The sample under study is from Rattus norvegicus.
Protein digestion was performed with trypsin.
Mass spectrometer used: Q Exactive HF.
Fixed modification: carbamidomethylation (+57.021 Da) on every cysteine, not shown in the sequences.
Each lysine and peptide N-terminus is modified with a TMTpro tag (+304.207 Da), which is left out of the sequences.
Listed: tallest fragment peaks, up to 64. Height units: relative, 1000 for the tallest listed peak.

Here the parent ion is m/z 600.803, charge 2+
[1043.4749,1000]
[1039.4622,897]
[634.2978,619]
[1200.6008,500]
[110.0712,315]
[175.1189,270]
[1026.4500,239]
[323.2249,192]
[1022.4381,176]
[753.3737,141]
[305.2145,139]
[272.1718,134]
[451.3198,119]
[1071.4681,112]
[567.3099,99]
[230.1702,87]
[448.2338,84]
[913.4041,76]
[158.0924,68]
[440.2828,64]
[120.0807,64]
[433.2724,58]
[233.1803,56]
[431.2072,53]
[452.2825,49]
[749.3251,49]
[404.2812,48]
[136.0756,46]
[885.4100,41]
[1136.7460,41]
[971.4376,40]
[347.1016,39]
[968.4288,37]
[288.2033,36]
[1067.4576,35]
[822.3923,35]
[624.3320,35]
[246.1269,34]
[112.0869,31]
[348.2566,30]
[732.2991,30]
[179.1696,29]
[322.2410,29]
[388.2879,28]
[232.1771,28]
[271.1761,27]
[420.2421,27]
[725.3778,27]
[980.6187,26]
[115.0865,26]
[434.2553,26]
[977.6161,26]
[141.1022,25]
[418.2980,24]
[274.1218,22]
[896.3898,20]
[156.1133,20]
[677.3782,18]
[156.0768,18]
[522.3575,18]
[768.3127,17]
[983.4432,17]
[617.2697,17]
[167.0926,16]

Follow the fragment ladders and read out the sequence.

Given a precursor m/z of 600.803 and a charge of 2+, the neutral mass equals 1199.591 Da.

y ladder (C-terminus first), start = water + proton (19.018):
y1 175.1189: +156.1011 = R
y2 288.2033: +113.0844 = L/I
y3 448.2338: +160.0305 = C(+57.02)
y? 634.2978: +186.0640 = a gap that may be W, or A + D, or E + G (this step gives no order)
y? 749.3251: +115.0273 = D
From the last y ion up to MH+: 451.27 = F with the terminal +304.21

With a proton (1.007) as the starting point, the b ladder from the N-terminus reads:
b1 452.2825: +451.2752 = F with the terminal +304.21
b2 567.3099: +115.0274 = D
b3 624.3320: +57.0221 = G
b4 753.3737: +129.0417 = E
b5 913.4041: +160.0304 = C(+57.02)
Gap between the last b ion and the whole peptide (MH+, less water): 269.18 = a gap that may be L/I + R (this step gives no order)

Peptide matched to the spectrum: FDGECLR, computed mass 1199.593 Da. Note that the steps do not separate L from I.

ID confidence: 0.99
Peak identities:
mz,ion
634.2978,y5
1200.6008,precursor
175.1189,y1
753.3737,b4
305.2145,tag ion
567.3099,b2
448.2338,y3
913.4041,b5
158.0924,y1-NH3
120.0807,F immonium
431.2072,y3-NH3
452.2825,b1
749.3251,y6
885.4100,a5
347.1016,internal GEC
288.2033,y2
624.3320,b3
112.0869,R-NH3 immonium
732.2991,y6-NH3
271.1761,y2-NH3
725.3778,a4
617.2697,y5-NH3